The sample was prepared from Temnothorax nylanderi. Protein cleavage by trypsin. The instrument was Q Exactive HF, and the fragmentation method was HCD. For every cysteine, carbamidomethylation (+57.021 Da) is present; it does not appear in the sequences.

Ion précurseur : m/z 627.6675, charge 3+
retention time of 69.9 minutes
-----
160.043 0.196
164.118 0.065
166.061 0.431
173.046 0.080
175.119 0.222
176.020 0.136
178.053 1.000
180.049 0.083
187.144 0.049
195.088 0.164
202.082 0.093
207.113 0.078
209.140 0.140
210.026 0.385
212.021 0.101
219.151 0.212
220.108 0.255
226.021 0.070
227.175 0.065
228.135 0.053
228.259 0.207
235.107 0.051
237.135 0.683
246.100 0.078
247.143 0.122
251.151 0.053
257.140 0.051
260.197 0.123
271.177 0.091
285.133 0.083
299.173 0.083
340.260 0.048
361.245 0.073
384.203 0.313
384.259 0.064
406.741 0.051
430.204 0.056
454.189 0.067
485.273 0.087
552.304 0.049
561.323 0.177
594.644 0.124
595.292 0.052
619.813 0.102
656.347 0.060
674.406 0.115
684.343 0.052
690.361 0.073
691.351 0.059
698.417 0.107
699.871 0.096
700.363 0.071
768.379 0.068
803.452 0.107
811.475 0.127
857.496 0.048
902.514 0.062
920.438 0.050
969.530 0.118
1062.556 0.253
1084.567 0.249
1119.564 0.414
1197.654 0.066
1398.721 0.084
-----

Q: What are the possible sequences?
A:
* VHFVSNIDGTHIAETLK - confident, 99%

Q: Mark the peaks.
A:
* 260.20 = y2
* 361.25 = y3
* 561.32 = y5
* 674.41 = y6
* 811.48 = y7
* 969.53 = y9
* 485.27 = y9(2+)
* 1084.57 = y10
* 1197.65 = y11
* 656.35 = y12(2+)
* 1398.72 = y13
* 699.87 = y13(2+)
* 594.64 = y16(3+)
* 237.14 = b2
* 384.20 = b3
* 684.34 = b6
* 691.35 = y13-NH3(2+)
* 595.29 = b11-H2O(2+)
* 209.14 = a2